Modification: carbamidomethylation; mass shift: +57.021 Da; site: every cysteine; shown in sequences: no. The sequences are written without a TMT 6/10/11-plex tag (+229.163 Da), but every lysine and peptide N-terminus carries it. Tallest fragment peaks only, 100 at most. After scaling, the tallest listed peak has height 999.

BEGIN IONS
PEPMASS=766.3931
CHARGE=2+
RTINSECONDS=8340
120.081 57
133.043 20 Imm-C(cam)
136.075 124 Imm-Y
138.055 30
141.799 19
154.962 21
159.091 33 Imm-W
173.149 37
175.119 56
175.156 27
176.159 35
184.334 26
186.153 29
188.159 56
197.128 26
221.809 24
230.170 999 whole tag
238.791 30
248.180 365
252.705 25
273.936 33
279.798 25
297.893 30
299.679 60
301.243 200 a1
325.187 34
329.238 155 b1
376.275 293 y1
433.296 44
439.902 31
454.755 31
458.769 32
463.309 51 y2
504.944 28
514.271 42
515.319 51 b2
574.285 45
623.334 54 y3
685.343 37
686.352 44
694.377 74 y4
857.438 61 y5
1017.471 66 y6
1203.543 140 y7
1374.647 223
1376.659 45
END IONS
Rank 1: VWCYACSK
Confidence: 0.99
Formula: C63[13C]8H108N14[15N]2O17S2
Calculated mass: 1530.7729 Da
Share of listed intensity explained: 59%
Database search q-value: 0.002
Source protein: Ubiquitin carboxyl-terminal hydrolase 33 (USP33, Q8TEY7)
Location: 112-119
Precursor neutral mass: 1530.772 Da

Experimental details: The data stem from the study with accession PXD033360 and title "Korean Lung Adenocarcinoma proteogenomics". The origin of the sample is Homo sapiens. Sample details: material: lung tissue; clinical group: never-smoker lung adenocarcinoma without EGFR or ALK alteration; extract: tryptic peptides, high-pH reversed-phase fraction, global proteome; fraction: 23. The protein sample was treated with trypsin for digestion. Instrument used: Q Exactive. Fragmentation used: HCD.